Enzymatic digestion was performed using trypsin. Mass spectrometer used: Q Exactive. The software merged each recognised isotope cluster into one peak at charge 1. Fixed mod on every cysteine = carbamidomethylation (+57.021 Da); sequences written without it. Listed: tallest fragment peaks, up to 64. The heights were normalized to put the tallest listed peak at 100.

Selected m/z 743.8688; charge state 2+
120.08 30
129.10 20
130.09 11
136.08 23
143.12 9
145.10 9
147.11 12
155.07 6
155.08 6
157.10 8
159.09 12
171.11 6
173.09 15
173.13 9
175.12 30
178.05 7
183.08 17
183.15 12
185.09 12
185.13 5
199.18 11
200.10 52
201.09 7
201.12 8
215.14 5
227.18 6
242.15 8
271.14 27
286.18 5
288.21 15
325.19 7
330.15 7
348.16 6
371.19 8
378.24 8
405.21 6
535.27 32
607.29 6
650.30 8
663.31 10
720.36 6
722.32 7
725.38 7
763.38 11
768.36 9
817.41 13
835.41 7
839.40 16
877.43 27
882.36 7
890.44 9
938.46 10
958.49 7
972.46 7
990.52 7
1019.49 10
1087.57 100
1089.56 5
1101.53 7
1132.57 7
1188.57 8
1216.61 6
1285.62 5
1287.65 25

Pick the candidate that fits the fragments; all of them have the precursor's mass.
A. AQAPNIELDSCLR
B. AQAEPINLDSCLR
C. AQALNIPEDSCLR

B - AQAEPINLDSCLR. b and y ions matched: 9 for A, 12 for B and 8 for C.

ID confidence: near certain
Ions assigned:
1087.57,y9
200.10,b2
535.27,y4
175.12,y1
271.14,b3
877.43,y7
1287.65,y11
183.08,b2-NH3
173.09,internal AE-CO
288.21,y2
763.38,y6
650.30,y5
990.52,y8
201.09,internal AE
325.19,internal PIN
1216.61,y10